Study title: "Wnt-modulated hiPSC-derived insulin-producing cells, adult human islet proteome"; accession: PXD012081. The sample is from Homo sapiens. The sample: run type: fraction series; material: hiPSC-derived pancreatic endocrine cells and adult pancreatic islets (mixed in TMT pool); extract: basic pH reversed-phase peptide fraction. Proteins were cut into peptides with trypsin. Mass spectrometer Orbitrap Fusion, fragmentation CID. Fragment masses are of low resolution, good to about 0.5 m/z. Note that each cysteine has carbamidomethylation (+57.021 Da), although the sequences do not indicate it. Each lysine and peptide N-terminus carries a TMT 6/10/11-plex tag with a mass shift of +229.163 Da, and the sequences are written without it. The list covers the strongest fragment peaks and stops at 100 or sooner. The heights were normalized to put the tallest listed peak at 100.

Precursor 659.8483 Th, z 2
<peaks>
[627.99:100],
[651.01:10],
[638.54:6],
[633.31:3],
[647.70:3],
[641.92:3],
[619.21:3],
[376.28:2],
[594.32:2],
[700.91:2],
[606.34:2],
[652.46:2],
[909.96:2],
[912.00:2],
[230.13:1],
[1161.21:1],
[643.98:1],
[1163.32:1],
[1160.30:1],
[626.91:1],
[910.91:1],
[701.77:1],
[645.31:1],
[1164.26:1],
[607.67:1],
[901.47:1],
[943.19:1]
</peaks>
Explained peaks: y1 = 376.28, b4 = 633.31, prec-H2O++ = 651.01
Matches: {"TGMNYM[Oxidation]K": 0.75, "TGM[Oxidation]NYMK": 0.15}
Positional isomers that this scan does not fully resolve.
Source protein: Cohesin subunit SA-1 (STAG1, Q8WVM7); Protein positions: 1171-1177; Protein's organism: Homo sapiens; Observed mass: 1317.682 Da